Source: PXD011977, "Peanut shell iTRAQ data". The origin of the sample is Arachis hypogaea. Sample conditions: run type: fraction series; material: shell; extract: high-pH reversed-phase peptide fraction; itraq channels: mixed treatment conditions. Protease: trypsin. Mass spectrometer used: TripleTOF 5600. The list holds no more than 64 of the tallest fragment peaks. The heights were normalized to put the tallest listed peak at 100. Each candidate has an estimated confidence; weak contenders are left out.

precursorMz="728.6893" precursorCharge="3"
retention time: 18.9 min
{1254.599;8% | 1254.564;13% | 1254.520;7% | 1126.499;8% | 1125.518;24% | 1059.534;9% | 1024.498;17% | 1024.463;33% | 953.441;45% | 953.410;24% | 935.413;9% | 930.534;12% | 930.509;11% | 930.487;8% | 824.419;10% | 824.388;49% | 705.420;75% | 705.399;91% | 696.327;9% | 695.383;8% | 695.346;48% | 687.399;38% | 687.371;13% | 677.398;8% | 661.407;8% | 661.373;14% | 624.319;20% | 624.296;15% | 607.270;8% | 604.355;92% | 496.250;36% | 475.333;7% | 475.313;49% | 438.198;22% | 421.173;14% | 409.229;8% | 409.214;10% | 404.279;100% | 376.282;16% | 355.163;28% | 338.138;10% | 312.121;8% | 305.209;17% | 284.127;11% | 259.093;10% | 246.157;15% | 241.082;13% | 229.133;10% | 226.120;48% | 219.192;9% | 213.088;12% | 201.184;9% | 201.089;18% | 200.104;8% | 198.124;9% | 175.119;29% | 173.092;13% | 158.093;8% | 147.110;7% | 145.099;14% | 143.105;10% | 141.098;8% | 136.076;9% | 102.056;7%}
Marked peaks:
175.119 → y1
246.157 → y2
409.214 → y3
496.250 → y4
624.319 → y5
695.346 → y6
824.388 → y7
953.441 → y8
1024.463 → y9
1125.518 → y10
1254.564 → y11
404.279 → b1
475.313 → b2
604.355 → b3
705.399 → b4
930.509 → b6
158.093 → y1-17
229.133 → y2-17
935.413 → y8-18
687.399 → b4-18
376.282 → a1
173.092 → TA internal
198.124 → PQ-28 internal
200.104 → AQ internal
226.120 → PQ internal
241.082 → EE-18 internal
259.093 → EE internal
102.056 → imm. E
136.076 → imm. Y
305.209 → cleaved tag
Candidate: [iTRAQ8plex]-VAETPQETAEEAQSYAR (confidence 99%)
Modifications: an iTRAQ 8-plex tag on the N-terminus | Monoisotopic mass: 2183.0649 Da | Error: -8.6 ppm | Bond coverage: 15 of 16 | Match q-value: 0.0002 | From protein: ABC transporter E family member (Ahy_Scaffold1g107279, A0A444WV33) | Residues: 333-349 | Species: Arachis hypogaea | Measured neutral mass: 2183.046 Da